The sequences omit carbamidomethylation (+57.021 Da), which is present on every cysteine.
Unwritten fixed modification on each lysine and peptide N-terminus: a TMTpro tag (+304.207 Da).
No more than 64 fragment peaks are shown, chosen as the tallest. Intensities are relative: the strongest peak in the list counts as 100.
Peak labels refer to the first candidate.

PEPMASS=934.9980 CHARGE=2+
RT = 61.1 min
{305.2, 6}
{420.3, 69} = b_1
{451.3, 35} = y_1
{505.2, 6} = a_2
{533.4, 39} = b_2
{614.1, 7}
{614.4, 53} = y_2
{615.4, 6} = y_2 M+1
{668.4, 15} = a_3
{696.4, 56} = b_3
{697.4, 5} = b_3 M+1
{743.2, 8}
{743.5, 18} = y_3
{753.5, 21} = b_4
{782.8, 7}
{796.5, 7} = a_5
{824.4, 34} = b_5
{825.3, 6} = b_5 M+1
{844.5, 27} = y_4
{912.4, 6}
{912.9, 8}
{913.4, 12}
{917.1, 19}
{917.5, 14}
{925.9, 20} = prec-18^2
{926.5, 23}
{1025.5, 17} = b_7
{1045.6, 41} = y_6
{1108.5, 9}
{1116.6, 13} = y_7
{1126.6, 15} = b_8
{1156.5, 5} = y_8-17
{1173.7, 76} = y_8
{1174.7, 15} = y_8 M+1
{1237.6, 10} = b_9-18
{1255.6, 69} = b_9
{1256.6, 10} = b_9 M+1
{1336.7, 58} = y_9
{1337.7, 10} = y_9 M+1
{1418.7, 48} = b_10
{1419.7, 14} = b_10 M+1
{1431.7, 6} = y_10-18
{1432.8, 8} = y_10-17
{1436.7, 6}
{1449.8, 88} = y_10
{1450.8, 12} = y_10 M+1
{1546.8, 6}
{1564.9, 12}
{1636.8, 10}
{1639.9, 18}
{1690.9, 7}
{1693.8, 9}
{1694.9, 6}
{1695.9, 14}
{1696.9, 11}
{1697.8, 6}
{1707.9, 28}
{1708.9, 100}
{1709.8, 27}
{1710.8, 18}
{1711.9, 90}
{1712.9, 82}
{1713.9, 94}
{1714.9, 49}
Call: DLYGANSTEYK [secure]
Molecular formula: C71[13C]14H131N15[15N]4O27 | Monoisotopic mass: 1867.9813 Da | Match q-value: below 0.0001

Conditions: Sample origin: Streptomyces formicae. The sample: material: whole-cell biomass; medium: SFM agar; time: 5 days growth. Digested with trypsin. Instrument and fragmentation method: Orbitrap Eclipse, CID. Low-resolution MS/MS; allow 0.5 m/z on fragment masses.